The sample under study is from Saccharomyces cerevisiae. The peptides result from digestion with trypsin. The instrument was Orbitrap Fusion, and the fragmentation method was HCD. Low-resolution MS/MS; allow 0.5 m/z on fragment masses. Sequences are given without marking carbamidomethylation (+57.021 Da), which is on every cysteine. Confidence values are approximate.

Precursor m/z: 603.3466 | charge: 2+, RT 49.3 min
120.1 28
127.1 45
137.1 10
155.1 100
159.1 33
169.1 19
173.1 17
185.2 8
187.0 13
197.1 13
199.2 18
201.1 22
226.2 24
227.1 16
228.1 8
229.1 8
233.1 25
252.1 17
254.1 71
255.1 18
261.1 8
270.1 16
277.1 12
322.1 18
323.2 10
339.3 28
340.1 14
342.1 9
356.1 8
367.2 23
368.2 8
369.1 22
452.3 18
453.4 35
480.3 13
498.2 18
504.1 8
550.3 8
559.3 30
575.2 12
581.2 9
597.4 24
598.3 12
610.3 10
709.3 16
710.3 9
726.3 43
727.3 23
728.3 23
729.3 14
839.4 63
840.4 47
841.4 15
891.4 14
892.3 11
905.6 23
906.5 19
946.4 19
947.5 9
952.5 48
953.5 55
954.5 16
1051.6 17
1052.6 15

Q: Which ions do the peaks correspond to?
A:
m/z 270.1: y2
m/z 369.1: y3
m/z 498.2: y4
m/z 597.4: y5
m/z 726.3: y6
m/z 839.4: y7
m/z 952.5: y8
m/z 254.1: b3
m/z 367.2: b4
m/z 480.3: b5
m/z 252.1: y2-18
m/z 709.3: y6-17
m/z 127.1: a2
m/z 226.2: a3
m/z 339.3: a4
m/z 452.3: a5
m/z 137.1: y1-18 or b2-18
m/z 155.1: y1 or b2
m/z 1051.6: y9 or b10
m/z 368.2: b4 13C
m/z 598.3: y5 13C
m/z 710.3: y6-17 13C
m/z 727.3: y6 13C

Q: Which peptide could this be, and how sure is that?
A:
1. GPVLLEVEVDK(+8)	firm, 99%

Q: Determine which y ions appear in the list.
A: y2, y3, y4, y5, y6, y7 and y8.

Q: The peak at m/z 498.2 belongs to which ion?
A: m/z 498.2 is identified as y4, representing the last 4 residues (EVDK), charge 1+.

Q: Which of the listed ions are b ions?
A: b3, b4 and b5.

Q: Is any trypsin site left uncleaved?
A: No missed sites.